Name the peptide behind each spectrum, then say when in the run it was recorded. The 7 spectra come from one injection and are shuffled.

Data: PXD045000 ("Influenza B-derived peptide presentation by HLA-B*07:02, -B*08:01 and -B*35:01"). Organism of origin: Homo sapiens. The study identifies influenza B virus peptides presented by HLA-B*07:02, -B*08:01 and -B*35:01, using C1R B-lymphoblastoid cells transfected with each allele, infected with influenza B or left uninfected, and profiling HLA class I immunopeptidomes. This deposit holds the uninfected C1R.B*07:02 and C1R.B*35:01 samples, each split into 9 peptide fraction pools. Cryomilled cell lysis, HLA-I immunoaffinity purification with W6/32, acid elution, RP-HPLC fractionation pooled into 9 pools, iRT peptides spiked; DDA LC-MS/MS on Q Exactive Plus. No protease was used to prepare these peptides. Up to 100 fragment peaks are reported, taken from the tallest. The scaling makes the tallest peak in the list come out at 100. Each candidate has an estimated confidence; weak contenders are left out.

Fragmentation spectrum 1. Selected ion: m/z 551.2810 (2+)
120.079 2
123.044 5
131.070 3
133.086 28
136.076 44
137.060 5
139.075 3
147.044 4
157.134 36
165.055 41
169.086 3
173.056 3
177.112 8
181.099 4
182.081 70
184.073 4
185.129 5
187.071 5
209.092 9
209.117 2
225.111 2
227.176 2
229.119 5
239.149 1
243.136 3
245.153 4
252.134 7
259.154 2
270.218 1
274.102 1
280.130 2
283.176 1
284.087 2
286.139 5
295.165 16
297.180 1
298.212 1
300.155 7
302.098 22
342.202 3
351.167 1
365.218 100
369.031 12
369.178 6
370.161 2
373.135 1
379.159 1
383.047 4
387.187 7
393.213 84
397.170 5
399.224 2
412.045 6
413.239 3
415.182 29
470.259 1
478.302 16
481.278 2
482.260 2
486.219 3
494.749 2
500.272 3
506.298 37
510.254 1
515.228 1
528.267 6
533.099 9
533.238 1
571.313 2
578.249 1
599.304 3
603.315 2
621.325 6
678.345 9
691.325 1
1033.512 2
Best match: [Gln->pyro-Glu]-QPAIIDGELY (prob. 99%)
Identified fragments: 136.08: Imm-Y | 181.10: a2 | 182.08: y1 | 209.09: b2 | 252.13: a3 | 280.13: b3 | 284.09: internal DGE-H2O | 286.14: internal IDG | 295.17: y2 | 298.21: internal AII | 300.16: internal GEL | 302.10: internal DGE | 342.20: internal IID | 365.22: a4 | 393.21: b4 | 399.22: internal IIDG | 413.24: internal AIID | 415.18: internal IDGE | 478.30: a5 | 506.30: b5 | 578.25: y5-H2O | 603.32: b6-H2O | 621.33: b6 | 678.35: b7 | 691.33: y6-H2O
Recorded at 77.6 min

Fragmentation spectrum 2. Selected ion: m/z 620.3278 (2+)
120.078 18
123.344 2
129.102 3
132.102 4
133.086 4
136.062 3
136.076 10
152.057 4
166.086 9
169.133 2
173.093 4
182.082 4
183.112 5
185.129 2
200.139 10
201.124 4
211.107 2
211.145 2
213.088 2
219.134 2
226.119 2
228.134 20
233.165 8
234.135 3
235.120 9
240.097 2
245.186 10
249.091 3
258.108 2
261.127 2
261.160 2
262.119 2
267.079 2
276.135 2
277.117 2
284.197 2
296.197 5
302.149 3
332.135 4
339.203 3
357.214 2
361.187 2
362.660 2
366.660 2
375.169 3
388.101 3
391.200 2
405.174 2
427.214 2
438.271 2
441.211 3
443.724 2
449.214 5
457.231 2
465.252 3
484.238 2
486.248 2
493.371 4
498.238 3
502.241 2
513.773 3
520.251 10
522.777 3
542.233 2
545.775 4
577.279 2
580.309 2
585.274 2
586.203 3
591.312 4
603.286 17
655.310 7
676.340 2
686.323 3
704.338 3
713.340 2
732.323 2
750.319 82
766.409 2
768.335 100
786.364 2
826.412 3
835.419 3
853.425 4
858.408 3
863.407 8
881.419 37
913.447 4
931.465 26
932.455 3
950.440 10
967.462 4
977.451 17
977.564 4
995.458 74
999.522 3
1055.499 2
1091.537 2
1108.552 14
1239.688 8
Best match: HPDVATM[Oxidation]LNIL (prob. 99%)
Identified fragments: 132.10: y1 | 173.09: internal AT | 200.14: internal LN-CO | 213.09: internal PD | 228.13: internal LN | 235.12: b2 | 245.19: y2 | 249.09: internal TM[Oxidation] | 261.13: internal M[Oxidation]L | 302.15: b6-H2O++ | 332.14: b3-H2O | 375.17: internal M[Oxidation]LN | 441.21: b8++ | 449.21: b4 | 484.24: internal PDVAT | 498.24: b9++ | 502.24: b5-H2O | 520.25: b5 | 545.78: b10-H2O++ | 603.29: b6-H2O | 704.34: b7-CH4SO | 750.32: b7-H2O | 768.34: b7 | 853.43: a8 | 863.41: b8-H2O | 881.42: b8 | 931.47: b9-CH4SO | 967.46: a9 | 977.45: b9-H2O | 995.46: b9 | 1108.55: b10
Recorded at 56.5 min

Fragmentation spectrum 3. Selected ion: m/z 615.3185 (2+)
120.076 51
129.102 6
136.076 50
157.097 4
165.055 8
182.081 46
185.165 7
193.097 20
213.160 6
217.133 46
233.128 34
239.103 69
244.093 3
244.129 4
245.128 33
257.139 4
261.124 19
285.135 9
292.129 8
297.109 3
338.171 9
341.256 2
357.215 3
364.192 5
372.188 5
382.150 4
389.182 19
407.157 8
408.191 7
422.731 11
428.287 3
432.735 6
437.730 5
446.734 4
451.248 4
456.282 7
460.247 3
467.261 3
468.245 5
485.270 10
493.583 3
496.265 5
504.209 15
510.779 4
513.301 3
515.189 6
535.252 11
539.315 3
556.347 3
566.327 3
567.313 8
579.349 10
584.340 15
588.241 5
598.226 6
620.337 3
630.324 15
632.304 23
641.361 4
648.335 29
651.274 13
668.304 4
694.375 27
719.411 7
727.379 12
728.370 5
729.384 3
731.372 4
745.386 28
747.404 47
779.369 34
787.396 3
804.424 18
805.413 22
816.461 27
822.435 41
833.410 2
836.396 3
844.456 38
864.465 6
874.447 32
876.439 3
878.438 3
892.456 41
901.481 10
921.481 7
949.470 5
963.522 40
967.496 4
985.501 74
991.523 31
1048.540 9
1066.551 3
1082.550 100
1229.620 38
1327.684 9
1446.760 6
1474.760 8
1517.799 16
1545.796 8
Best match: FPYQDKLVGY (prob. 99%)
Identified fragments: 129.10: internal VG-CO | 136.08: Imm-Y | 157.10: internal VG | 182.08: y1 | 185.17: internal LV-CO | 213.16: internal LV | 217.13: a2 | 233.13: internal PY-CO | 239.10: y2 | 244.09: internal QD | 244.13: internal DK | 245.13: b2 | 261.12: internal PY | 292.13: internal YQ | 338.17: y3 | 341.26: internal KLV | 357.22: internal DKL | 372.19: internal QDK | 389.18: internal PYQ | 407.16: internal YQD | 408.19: b3 | 437.73: b7-H2O++ | 446.73: b7++ | 456.28: internal DKLV | 485.27: internal QDKL | 496.27: b8++ | 504.21: internal PYQD | 535.25: internal YQDK | 579.35: y5 | 632.30: internal PYQDK | 651.27: b5 | 694.38: y6 | 745.39: internal PYQDKL | 779.37: b6 | 804.42: y7-H2O | 805.41: y7-NH3 | 822.44: y7 | 864.47: a7 | 874.45: b7-H2O | 892.46: b7 | 963.52: a8 | 967.50: y8-H2O | 985.50: y8 | 991.52: b8 | 1048.54: b9 | 1082.55: y9 | 1229.62: prec
Recorded at 54.0 min

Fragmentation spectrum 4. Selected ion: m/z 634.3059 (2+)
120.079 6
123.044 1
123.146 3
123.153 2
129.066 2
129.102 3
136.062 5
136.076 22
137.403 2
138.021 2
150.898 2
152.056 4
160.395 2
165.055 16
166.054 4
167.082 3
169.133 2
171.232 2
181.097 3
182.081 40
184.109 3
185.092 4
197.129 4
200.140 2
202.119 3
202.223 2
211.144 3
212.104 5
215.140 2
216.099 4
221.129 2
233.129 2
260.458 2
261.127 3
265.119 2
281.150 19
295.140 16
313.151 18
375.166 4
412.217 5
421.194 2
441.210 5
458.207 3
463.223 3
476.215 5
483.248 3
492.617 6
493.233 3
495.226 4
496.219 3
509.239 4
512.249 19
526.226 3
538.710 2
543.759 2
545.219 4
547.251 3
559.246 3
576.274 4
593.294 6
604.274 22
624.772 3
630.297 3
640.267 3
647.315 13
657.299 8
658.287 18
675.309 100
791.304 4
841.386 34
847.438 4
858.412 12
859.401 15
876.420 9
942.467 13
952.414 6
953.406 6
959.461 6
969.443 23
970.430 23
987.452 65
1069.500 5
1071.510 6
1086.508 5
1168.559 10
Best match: YPNTQAPSQVY (prob. 90%); or PYNTQAPSQVY (prob. 5%)
Identified fragments for the first candidate: 136.08: Imm-Y | 167.08: internal PS-H2O | 182.08: y1 | 184.11: internal PN-CO | 185.09: internal PS | 212.10: internal PN | 216.10: internal NT | 233.13: a2 | 261.13: b2 | 281.15: y2 | 295.14: internal PNT-H2O | 313.15: internal PNT | 375.17: b3 | 412.22: internal PSQV | 441.21: internal PNTQ | 458.21: b4-H2O | 476.22: b4 | 512.25: internal PNTQA | 576.27: y5-NH3 | 593.29: y5 | 604.27: b5 | 647.32: a6 | 657.30: b6-H2O | 658.29: b6-NH3 | 675.31: b6 | 841.39: b8-H2O | 859.40: b8 | 876.42: y8-NH3 | 959.46: a9 | 969.44: b9-H2O | 970.43: b9-NH3 | 987.45: b9 | 1069.50: b10-NH3 | 1086.51: b10
Recorded at 41.7 min

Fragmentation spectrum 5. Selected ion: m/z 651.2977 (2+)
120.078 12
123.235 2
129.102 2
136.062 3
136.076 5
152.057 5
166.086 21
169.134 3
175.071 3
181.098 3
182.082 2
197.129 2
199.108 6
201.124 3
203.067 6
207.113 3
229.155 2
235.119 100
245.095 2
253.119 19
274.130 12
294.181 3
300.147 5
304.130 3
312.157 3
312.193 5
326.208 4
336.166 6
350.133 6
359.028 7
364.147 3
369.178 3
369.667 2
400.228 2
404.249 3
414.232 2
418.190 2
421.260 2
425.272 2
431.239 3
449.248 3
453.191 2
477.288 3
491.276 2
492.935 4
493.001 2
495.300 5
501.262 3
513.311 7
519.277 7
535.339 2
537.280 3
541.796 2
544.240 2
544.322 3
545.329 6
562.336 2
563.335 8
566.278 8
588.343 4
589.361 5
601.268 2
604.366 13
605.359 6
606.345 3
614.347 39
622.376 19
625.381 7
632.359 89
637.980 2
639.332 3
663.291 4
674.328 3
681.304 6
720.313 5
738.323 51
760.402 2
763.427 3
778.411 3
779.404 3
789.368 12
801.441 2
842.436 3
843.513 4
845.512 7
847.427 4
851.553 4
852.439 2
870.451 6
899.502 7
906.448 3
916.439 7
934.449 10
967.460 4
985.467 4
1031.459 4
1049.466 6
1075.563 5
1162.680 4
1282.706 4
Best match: HPM[Oxidation]AIDGPVDSF (prob. 99%)
Identified fragments: 120.08: Imm-F | 166.09: y1 | 235.12: b2 | 253.12: y2 | 312.16: internal PVD | 350.13: y3-H2O | 364.15: b3-H2O | 369.18: internal DGPV | 369.67: b7++ | 418.19: b8++ | 453.19: b4 | 544.24: internal PM[Oxidation]AID | 566.28: b5 | 601.27: internal PM[Oxidation]AIDG | 663.29: b6-H2O | 674.33: b7-CH4SO | 681.30: b6 | 720.31: b7-H2O | 738.32: b7 | 870.45: b9-CH4SO | 906.45: a9 | 916.44: b9-H2O | 934.45: b9 | 985.47: b10-CH4SO | 1031.46: b10-H2O | 1049.47: b10
Recorded at 45.8 min

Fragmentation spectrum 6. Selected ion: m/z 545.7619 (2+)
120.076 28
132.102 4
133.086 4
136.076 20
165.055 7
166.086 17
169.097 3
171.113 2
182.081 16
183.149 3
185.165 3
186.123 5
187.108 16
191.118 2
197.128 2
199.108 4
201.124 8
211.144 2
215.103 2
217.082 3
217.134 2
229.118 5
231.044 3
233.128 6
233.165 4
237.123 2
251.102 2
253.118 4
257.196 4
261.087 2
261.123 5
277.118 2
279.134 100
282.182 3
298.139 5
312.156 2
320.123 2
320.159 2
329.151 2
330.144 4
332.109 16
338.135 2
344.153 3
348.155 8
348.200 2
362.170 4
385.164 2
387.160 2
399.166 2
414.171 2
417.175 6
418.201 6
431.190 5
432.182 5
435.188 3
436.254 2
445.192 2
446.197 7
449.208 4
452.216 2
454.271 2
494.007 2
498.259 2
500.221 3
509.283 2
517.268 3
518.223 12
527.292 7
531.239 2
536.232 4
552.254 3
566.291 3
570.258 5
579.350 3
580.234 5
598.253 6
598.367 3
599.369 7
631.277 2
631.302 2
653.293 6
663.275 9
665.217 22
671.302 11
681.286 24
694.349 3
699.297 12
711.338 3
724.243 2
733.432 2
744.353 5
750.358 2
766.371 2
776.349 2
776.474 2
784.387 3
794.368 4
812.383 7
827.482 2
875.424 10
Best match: TPYSSYIPY (prob. 99%)
Identified fragments: 136.08: Imm-Y | 171.11: a2 | 182.08: y1 | 199.11: b2 | 261.12: y2-H2O | 279.13: y2 | 320.12: internal YSS-H2O | 330.14: internal PYS-H2O | 338.14: internal YSS | 348.16: internal PYS | 362.17: b3 | 431.19: b4-H2O | 435.19: internal PYSS | 518.22: b5-H2O | 536.23: b5 | 598.25: internal PYSSY | 671.30: a6 | 681.29: b6-H2O | 699.30: b6 | 711.34: y6-H2O | 784.39: a7 | 794.37: b7-H2O | 812.38: b7
Recorded at 60.8 min

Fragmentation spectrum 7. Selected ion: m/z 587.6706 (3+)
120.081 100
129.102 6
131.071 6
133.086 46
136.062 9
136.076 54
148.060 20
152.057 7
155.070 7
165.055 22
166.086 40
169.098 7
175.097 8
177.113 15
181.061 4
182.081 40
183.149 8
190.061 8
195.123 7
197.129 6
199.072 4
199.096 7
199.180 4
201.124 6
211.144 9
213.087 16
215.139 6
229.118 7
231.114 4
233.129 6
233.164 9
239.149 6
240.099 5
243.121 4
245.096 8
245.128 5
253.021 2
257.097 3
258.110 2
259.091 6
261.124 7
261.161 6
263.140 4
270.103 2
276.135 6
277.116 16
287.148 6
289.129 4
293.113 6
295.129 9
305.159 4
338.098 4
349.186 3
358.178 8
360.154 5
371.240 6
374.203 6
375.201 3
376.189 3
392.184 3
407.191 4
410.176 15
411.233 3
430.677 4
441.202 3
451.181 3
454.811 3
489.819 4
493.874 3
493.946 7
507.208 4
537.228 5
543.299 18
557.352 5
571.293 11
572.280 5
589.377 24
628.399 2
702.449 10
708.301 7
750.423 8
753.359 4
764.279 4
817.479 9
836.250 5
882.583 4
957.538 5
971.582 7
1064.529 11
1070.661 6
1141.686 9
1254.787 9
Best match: YPLKKLDLVAIPDFE (prob. 99%)
Identified fragments: 120.08: Imm-F | 136.08: Imm-Y | 148.06: y1 | 233.13: a2 | 261.12: b2 | 277.12: y2-H2O | 295.13: y2 | 360.15: internal PDF | 374.20: b3 | 507.21: y4 | 971.58: b8 | 1070.66: b9 | 1141.69: b10 | 1254.79: b11
Recorded at 73.9 min